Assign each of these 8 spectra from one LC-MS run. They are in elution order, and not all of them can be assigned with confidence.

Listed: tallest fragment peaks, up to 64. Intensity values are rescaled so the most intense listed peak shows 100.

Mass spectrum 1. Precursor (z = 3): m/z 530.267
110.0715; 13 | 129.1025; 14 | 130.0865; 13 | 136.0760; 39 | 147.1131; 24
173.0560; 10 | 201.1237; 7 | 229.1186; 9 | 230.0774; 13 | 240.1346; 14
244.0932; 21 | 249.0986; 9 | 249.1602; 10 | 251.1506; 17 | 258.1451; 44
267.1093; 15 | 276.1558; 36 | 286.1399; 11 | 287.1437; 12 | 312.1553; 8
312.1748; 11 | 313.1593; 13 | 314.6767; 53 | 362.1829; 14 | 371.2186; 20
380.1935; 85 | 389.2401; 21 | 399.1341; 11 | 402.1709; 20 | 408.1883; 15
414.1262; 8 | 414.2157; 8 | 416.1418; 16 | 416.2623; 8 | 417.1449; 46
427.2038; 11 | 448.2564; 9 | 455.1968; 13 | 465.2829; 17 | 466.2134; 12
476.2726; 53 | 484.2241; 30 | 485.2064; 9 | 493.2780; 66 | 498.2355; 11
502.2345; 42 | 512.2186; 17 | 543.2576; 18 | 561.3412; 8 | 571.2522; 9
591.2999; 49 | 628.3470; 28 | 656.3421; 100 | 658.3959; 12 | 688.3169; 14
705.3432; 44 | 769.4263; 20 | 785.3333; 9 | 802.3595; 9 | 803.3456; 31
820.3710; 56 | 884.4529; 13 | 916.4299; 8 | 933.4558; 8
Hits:
1) LEHLYLN[+0.9840]NN[+0.9840]SIEK - near certain, 98%
Theoretical neutral mass: 1587.7781 Da | Bond coverage: 10 of 12 | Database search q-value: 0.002 | Neutral mass: 1587.779 Da | Residues the ladder does not order: L1-H3
Peak assignments: y1 = 147.1131, y2 = 276.1558, y3 = 389.2401, y4 = 476.2726, y5 = 591.2999, y6 = 705.3432, y7 = 820.3710, y8 = 933.4558, b3 = 380.1935, b4 = 493.2780, b5 = 656.3421, b6 = 769.4263, b7 = 884.4529, y1-18 = 129.1025, y1-17 = 130.0865, y2-18 = 258.1451, y6-17 = 688.3169, y7-18 = 802.3595, y7-17 = 803.3456, y7-17(2+) = 402.1709, y8-17 = 916.4299, b3-18 = 362.1829, a4 = 465.2829, a5 = 628.3470, internal-SI = 201.1237, internal-LN[+0.9840] = 229.1186, internal-N[+0.9840]N = 230.0774, internal-EH-18 = 249.0986, internal-HL = 251.1506, internal-EH = 267.1093, internal-HLY = 414.2157, internal-EHLY = 543.2576, imm(H) = 110.0715, imm(Y) = 136.0760

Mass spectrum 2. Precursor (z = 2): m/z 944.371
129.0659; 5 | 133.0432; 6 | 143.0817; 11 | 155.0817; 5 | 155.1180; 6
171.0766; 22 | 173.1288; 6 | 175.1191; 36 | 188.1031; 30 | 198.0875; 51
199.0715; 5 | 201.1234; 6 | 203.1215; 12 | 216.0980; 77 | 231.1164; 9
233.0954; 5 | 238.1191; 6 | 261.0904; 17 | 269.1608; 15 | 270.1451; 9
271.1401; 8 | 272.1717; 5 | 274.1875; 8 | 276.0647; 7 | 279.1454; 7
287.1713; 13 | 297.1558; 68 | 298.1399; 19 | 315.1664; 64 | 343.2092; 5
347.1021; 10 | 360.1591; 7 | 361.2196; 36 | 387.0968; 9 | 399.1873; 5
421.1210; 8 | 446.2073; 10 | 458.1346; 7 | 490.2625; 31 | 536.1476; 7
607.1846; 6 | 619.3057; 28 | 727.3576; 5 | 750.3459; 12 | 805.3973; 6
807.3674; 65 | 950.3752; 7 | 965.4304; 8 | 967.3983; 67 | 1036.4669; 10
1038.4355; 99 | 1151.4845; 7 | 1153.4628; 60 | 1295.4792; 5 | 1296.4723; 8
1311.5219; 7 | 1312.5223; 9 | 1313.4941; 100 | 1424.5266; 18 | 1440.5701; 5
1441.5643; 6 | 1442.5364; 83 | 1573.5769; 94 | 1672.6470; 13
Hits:
1) NTVMEC[+57.0215]DAC[+57.0215]GMQ[+0.9840]Q[+0.9840]SVR - near certain, 99%
Theoretical neutral mass: 1886.7267 Da | Bond coverage: 14 of 15 | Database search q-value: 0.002 | Neutral mass: 1886.727 Da | Residues the ladder does not order: N1-T2
Peak assignments: y1 = 175.1191, y2 = 274.1875, y3 = 361.2196, y4 = 490.2625, y5 = 619.3057, y6 = 750.3459, y7 = 807.3674, y8 = 967.3983, y9 = 1038.4355, y10 = 1153.4628, y11 = 1313.4941, y12 = 1442.5364, y13 = 1573.5769, y14 = 1672.6470, b2 = 216.0980, b3 = 315.1664, b4 = 446.2073, y3-18 = 343.2092, y8-17 = 950.3752, y11-18 = 1295.4792, y11-17 = 1296.4723, y12-18 = 1424.5266, b2-18 = 198.0875, b2-17 = 199.0715, b3-18 = 297.1558, b3-17 = 298.1399, a2 = 188.1031, a3 = 287.1713, internal-TV-28 = 173.1288, internal-TV = 201.1234, internal-VM-28 = 203.1215, internal-VM = 231.1164, internal-ME-28 = 233.0954, internal-ME = 261.0904, internal-C[+57.0215]D = 276.0647, internal-C[+57.0215]DA = 347.1021, internal-VME = 360.1591, internal-MEC[+57.0215] = 421.1210, internal-MEC[+57.0215]D = 536.1476, imm(C(cam)) = 133.0432

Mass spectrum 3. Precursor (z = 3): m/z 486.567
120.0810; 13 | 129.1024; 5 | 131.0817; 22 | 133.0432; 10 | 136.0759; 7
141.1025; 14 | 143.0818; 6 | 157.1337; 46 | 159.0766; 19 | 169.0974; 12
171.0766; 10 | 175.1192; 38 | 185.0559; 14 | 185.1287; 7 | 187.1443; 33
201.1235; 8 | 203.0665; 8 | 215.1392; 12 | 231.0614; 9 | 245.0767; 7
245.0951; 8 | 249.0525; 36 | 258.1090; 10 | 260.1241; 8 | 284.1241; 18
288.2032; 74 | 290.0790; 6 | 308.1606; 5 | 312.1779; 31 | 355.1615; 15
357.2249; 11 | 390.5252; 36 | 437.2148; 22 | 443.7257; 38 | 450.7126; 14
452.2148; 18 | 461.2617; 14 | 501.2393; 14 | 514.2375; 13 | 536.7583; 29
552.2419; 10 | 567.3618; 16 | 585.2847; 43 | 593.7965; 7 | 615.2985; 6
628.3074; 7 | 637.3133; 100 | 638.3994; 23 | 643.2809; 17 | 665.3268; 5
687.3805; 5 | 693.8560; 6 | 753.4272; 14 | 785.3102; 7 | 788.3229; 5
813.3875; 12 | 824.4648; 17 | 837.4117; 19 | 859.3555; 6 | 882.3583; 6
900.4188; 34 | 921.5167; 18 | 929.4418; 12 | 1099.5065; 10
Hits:
1) N[+0.9840]DITLSGLESDHR - very likely, 95%
Theoretical neutral mass: 1456.6794 Da | Bond coverage: 7 of 12 | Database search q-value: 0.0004 | Neutral mass: 1456.679 Da | Residues the ladder does not order: N1-D2, I3-L5, G7-L8, S10-D11
Peak assignments: y1 = 175.1192, y2 = 312.1779, y4 = 514.2375, y5 = 643.2809, y7 = 813.3875, y8 = 900.4188, y8(2+) = 450.7126, b2 = 231.0614, a2 = 203.0665

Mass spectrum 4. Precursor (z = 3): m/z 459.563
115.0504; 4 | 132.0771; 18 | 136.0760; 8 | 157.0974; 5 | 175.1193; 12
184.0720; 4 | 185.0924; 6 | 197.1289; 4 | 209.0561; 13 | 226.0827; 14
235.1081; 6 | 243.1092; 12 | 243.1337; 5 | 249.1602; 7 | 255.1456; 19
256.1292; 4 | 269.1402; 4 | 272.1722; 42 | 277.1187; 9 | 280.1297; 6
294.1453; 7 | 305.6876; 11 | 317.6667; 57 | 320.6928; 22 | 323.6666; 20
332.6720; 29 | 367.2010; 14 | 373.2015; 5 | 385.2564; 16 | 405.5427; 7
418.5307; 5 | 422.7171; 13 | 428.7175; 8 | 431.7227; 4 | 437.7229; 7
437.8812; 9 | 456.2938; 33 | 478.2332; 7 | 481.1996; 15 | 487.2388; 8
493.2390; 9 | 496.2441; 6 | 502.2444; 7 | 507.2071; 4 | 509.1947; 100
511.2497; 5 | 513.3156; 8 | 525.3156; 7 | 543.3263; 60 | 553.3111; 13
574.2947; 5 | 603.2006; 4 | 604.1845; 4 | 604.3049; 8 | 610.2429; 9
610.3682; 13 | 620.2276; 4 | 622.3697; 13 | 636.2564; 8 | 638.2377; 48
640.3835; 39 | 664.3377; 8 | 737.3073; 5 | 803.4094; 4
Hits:
1) NQLEEVPSALPR plus an aluminium ion in place of three protons (+23.958 Da), site not determined - very likely, 90%
Neutral mass: 1375.667 Da
Peak assignments: y1 = 175.1193, y2 = 272.1722, y3 = 385.2564, y4 = 456.2938, y5 = 543.3263, y6 = 640.3835, y6(2+) = 320.6928, y9(2+) = 511.2497, b2 = 243.1092, b4 = 509.1947, b5 = 638.2377, b6 = 737.3073, y2-17 = 255.1456, y5-18 = 525.3156, y6-18 = 622.3697, y9-18(2+) = 502.2444, b2-17 = 226.0827, b5-18 = 620.2276, a4 = 481.1996, a5 = 610.2429, internal-PS-28 = 157.0974, internal-PS = 185.0924, internal-VP = 197.1289, internal-PSA = 256.1292

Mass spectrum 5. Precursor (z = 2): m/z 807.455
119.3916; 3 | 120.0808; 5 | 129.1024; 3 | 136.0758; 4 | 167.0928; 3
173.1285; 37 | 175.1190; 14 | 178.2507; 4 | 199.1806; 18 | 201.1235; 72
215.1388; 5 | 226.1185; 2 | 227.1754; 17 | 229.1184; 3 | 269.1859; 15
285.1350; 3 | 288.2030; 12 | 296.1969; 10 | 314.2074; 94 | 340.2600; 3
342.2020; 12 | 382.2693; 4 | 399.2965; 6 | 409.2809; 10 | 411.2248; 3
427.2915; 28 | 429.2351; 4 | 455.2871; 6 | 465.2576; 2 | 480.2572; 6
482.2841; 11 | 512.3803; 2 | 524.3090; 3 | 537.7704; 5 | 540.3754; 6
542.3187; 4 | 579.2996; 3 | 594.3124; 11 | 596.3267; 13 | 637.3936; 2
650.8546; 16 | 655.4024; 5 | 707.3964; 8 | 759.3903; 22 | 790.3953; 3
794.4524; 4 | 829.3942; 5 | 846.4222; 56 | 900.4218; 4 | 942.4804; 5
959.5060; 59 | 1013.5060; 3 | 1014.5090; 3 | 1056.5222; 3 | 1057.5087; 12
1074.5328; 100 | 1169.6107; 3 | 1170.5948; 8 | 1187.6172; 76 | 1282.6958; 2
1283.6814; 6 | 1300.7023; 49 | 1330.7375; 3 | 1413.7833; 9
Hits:
1) SLILLDLSYNH[+57.0215]LR - very likely, 90%
Theoretical neutral mass: 1612.8937 Da | Bond coverage: 11 of 12 | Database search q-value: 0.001 | Neutral mass: 1612.895 Da | Residues the ladder does not order: S1-L2
Peak assignments: y1 = 175.1190, y2 = 288.2030, y3 = 482.2841, y4 = 596.3267, y5 = 759.3903, y6 = 846.4222, y7 = 959.5060, y7(2+) = 480.2572, y8 = 1074.5328, y8(2+) = 537.7704, y9 = 1187.6172, y9(2+) = 594.3124, y10 = 1300.7023, y10(2+) = 650.8546, y11 = 1413.7833, y11(2+) = 707.3964, b2 = 201.1235, b3 = 314.2074, b4 = 427.2915, b5 = 540.3754, b6 = 655.4024, y3-17 = 465.2576, y4-17 = 579.2996, y6-17 = 829.3942, y7-17 = 942.4804, y8-18 = 1056.5222, y8-17 = 1057.5087, y9-18 = 1169.6107, y9-17 = 1170.5948, y10-18 = 1282.6958, y10-17 = 1283.6814, b3-18 = 296.1969, b4-18 = 409.2809, b6-18 = 637.3936, a2 = 173.1285, a4 = 399.2965, a5 = 512.3803, internal-LI-28 = 199.1806, internal-LI = 227.1754, internal-LD = 229.1184, internal-LIL = 340.2600, internal-LLD = 342.2020, internal-LDLS = 429.2351, internal-ILLD = 455.2871, imm(Y) = 136.0758

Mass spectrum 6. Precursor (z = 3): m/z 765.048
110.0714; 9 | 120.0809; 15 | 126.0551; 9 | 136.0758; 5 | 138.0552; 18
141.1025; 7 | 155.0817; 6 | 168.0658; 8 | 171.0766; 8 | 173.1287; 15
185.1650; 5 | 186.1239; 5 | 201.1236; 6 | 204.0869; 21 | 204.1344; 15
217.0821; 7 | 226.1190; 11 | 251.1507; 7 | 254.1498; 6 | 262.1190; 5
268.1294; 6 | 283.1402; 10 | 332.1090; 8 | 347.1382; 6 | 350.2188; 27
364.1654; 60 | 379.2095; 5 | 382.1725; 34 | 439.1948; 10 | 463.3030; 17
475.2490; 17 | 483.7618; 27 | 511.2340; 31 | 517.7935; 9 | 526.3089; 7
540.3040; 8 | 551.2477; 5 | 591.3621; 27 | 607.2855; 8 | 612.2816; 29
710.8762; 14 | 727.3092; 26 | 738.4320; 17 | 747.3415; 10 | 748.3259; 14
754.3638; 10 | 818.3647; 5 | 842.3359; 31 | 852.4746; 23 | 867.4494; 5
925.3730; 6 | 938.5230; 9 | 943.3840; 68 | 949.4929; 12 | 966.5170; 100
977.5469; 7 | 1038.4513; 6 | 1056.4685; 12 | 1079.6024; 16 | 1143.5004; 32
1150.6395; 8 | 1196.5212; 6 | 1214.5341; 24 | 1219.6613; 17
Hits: unknown
Neutral mass: 2292.122 Da

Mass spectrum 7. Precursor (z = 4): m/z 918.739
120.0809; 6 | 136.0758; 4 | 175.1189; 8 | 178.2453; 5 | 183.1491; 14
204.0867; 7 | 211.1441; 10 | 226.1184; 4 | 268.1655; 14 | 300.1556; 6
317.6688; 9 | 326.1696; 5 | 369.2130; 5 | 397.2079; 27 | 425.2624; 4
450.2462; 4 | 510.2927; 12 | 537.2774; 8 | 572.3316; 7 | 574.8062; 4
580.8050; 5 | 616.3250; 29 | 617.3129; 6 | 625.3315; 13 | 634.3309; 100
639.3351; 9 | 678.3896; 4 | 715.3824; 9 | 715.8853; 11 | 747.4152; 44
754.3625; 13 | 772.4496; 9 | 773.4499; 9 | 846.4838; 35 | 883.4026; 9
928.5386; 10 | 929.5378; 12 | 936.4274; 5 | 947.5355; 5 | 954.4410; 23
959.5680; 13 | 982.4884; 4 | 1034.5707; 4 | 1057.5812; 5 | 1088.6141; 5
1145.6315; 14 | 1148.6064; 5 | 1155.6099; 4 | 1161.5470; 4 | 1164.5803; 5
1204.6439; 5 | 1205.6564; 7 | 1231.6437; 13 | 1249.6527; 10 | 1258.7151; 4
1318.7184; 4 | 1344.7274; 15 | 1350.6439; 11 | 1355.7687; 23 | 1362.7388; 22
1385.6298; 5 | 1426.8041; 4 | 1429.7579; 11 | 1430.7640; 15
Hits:
1) APVILHTSQSNTIPLGELEDEAPLGELVLPSGAFR as its M+1 isotope - near certain, 99%
Theoretical neutral mass: 3669.9254 Da | Bond coverage: 18 of 34 | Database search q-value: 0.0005 | Neutral mass: 3670.927 Da (M+1 peak) | Residues the ladder does not order: A1-V3, I4-Q9, P14-E21, G32-F34
Peak assignments: y1 = 175.1189, y4 = 450.2462, y5 = 537.2774, y6 = 634.3309, y6(2+) = 317.6688, y7 = 747.4152, y8 = 846.4838, y9 = 959.5680, y10 = 1088.6141, y11 = 1145.6315, y12 = 1258.7151, y13 = 1355.7687, y13(2+) = 678.3896, y14 = 1426.8041, b3 = 268.1655, b9 = 947.5355, b10 = 1034.5707, b11 = 1148.6064, b11(2+) = 574.8062, b12 = 1249.6527, b12(2+) = 625.3315, b13 = 1362.7388, y6-18 = 616.3250, b12-18 = 1231.6437, b13-18 = 1344.7274, internal-IP-28 = 183.1491, internal-IP = 211.1441, internal-LGE = 300.1556, internal-PLGE = 397.2079, internal-PLGEL = 510.2927, internal-PLGELE = 639.3351, imm(F) = 120.0809

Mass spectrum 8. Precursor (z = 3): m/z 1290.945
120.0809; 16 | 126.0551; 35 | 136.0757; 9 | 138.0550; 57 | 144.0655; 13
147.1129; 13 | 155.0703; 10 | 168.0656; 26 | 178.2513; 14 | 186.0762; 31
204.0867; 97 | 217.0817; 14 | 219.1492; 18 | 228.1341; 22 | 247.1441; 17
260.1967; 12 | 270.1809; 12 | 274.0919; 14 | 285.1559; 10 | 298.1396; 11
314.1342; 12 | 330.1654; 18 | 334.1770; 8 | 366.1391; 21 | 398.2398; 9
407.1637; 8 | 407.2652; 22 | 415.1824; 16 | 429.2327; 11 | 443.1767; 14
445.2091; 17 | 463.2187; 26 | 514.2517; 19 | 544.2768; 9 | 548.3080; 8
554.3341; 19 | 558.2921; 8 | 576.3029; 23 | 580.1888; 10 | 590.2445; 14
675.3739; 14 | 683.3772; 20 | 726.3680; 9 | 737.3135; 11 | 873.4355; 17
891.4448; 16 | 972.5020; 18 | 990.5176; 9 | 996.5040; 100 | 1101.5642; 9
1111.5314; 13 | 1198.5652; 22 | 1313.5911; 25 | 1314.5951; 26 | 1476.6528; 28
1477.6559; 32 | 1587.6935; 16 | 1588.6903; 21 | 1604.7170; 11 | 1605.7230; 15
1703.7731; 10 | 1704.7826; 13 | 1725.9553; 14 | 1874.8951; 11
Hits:
1) FVSEIVDTVYEDGDSIQVGLVQYN[+0.9840]SDPTDEFFLK as its M+1 isotope - very likely, 90%
Theoretical neutral mass: 3868.8095 Da | Bond coverage: 19 of 33 | Neutral mass: 3869.813 Da (M+1 peak) | Residues the ladder does not order: F1-V2, D7-T8, Y10-L20, P27-D29
Peak assignments: y1 = 147.1129, y2 = 260.1967, y3 = 407.2652, y4 = 554.3341, y5 = 683.3772, y8 = 996.5040, y9 = 1111.5314, y10 = 1198.5652, y11 = 1313.5911, y12 = 1476.6528, y13 = 1604.7170, y14 = 1703.7731, b2 = 247.1441, b3 = 334.1770, b4 = 463.2187, b5 = 576.3029, b6 = 675.3739, b8 = 891.4448, b9 = 990.5176, y13-17 = 1587.6935, b4-18 = 445.2091, b5-18 = 558.2921, b8-18 = 873.4355, b9-18 = 972.5020, a2 = 219.1492, a5 = 548.3080, internal-SE = 217.0817, internal-QV = 228.1341, internal-VGL = 270.1809, internal-QVG = 285.1559, internal-DPT = 314.1342, internal-SEI = 330.1654, internal-IQVG = 398.2398, internal-VSEI = 429.2327, internal-PTDE = 443.1767, internal-PTDEF = 590.2445, internal-PTDEFF = 737.3135, imm(F) = 120.0809, imm(Y) = 136.0757, y11 M+1 = 1314.5951, y12 M+1 = 1477.6559, y13-17 M+1 = 1588.6903, y13 M+1 = 1605.7230, y14 M+1 = 1704.7826

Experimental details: The sample is from Homo sapiens. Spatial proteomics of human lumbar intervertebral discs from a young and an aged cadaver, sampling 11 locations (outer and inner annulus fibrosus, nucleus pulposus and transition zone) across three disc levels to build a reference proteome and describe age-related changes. Sample conditions: material: intervertebral disc; extract: 4M guanidine hydrochloride extract, tryptic peptides; fraction: high pH reversed-phase fraction 2. The proteins had been digested by trypsin. Fragmentation by HCD; spectra measured on Orbitrap Fusion Lumos.